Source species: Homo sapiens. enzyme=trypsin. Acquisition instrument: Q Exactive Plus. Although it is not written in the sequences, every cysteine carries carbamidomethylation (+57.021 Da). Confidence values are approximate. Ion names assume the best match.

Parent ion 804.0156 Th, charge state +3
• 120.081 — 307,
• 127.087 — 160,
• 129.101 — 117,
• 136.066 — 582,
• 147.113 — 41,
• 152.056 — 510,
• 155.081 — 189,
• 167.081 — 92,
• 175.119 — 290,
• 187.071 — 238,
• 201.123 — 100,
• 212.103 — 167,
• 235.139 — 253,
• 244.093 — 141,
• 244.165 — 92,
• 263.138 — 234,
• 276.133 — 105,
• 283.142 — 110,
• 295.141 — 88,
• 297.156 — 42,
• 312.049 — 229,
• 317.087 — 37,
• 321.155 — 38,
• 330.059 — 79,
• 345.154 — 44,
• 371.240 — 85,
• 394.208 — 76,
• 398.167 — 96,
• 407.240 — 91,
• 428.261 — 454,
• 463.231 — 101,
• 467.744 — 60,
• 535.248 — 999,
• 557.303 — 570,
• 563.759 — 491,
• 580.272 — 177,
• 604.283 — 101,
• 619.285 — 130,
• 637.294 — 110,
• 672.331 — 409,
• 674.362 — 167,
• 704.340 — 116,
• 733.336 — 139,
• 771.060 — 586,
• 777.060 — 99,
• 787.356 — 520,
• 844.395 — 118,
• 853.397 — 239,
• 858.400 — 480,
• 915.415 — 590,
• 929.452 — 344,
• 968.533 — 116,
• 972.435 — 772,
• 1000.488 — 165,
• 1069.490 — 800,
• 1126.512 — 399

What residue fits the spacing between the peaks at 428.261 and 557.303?
The distance between the peaks is 129.042, which fits the residue mass of glutamate (E), 129.043.

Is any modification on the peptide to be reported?
Yes. What should be reported: phosphorylation on S5.

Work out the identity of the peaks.
175.12	y1
371.24	y3
428.26	y4
557.30	y5
672.33	y6
787.36	y7
858.40	y8
915.42	y9
972.44	y10
1069.49	y11
535.25	y11++
1126.51	y12
563.76	y12++
853.40	y19++
263.14	b2
704.34	b6-H3PO4
929.45	b9-H3PO4
1000.49	b10-H3PO4
127.09	internal-PG-CO
155.08	internal-PG
187.07	internal-GE
212.10	internal-GPG
244.09	internal-GEG
276.13	internal-FQ
283.14	internal-PGGA
297.16	internal-PGAA
394.21	internal-PPGAA
398.17	internal-PGGAD
120.08	immonium F

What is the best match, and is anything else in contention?
VYFQS[Phospho]PPGAAGEGPGGADDEGPVR (prob. 0.99)

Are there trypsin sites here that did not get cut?
No site was missed.